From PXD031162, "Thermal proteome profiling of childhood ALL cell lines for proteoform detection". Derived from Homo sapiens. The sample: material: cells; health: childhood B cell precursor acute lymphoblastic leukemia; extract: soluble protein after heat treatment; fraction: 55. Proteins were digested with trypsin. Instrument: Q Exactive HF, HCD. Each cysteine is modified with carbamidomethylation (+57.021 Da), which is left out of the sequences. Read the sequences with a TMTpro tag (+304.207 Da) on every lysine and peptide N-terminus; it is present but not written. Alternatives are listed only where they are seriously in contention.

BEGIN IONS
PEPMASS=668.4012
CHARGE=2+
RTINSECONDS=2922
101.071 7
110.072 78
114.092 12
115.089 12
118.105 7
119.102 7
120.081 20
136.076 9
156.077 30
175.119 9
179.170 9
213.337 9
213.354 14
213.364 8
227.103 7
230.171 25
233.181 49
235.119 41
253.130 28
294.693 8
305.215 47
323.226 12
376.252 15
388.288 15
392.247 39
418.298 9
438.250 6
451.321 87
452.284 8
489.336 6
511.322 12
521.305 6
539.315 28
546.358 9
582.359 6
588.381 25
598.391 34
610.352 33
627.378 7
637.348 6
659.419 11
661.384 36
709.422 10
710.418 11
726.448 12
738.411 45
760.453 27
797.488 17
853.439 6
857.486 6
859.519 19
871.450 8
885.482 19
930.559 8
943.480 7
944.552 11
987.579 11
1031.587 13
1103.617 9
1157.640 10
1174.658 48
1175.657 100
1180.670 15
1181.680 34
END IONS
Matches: {"FSAAGFK": "95%"}
Modified residues: only the fixed ones
Elemental formula: C51[13C]14H100N10[15N]4O15
Mass error: +2.6 ppm
Bond coverage: 5 of 6
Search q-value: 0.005
Protein match: Aspartate aminotransferase, cytoplasmic (GOT1, P17174)
Position in protein: 148-154
Neutral mass: 1334.788 Da
Termini: one end was not made by the enzyme
Ion assignments:
mz,ion
120.081,Imm-F
305.215,whole tag
451.321,y1
452.284,b1
511.322,a2
521.305,b2-H2O
539.315,b2
582.359,a3
598.391,y2
610.352,b3
709.422,y4-NH3
710.418,a5
726.448,y4
738.411,b5
797.488,y5
857.486,a6
885.482,b6